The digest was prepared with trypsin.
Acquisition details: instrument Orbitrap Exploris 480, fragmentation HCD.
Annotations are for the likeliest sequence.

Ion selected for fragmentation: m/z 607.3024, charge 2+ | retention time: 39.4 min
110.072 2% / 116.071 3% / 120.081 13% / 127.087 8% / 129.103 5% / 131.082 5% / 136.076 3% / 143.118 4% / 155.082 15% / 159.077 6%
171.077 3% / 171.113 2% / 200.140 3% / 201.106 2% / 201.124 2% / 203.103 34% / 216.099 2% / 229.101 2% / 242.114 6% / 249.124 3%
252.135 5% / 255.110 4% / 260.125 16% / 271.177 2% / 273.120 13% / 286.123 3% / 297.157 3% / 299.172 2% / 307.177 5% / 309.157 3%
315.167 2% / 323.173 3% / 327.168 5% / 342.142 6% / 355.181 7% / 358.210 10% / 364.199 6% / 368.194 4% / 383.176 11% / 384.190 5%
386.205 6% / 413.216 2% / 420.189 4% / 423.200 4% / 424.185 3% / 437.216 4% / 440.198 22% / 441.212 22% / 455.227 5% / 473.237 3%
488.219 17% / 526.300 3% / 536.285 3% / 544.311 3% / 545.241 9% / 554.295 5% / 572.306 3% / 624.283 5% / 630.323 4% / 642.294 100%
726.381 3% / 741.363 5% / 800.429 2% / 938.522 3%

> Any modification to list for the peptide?
No, there is none to report.

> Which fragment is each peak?
  642.294 y7
  203.103 y2
  440.198 internal PGPMG
  488.219 y5
  260.125 y3
  155.082 internal PG
  273.120 b4
  383.176 internal PGPM
  358.210 a5
  545.241 y6
  127.087 internal PG-CO
  386.205 b5
  242.114 y3-H2O
  159.077 b2
  455.227 b6-H2O
  624.283 y7-H2O
  252.135 internal PGP
  554.295 b7-H2O
  131.082 a2
  741.363 y8
  143.118 internal GI-CO
  368.194 b5-H2O
  255.110 b4-H2O
  473.237 b6
  286.123 internal GPM
  544.311 a7
  726.381 b9
  572.306 b7
  216.099 b3
  229.101 internal PM
  315.167 internal GGIS
  201.124 internal IS
  201.106 internal PM-CO
  171.113 internal GI
  299.172 internal AGGI

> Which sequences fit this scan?
#1 SAGGISVPGPMGPS (secure, 99%)

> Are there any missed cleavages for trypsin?
Count: 0.

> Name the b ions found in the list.
b2, b3, b4, b5, b6, b7 and b9.

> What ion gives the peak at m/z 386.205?
What appears at m/z 386.205 is b5, namely the first 5 residues (SAGGI), charge 1+.

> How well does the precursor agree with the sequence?
We calculate m/z 607.2977, so the error is +7.7 ppm.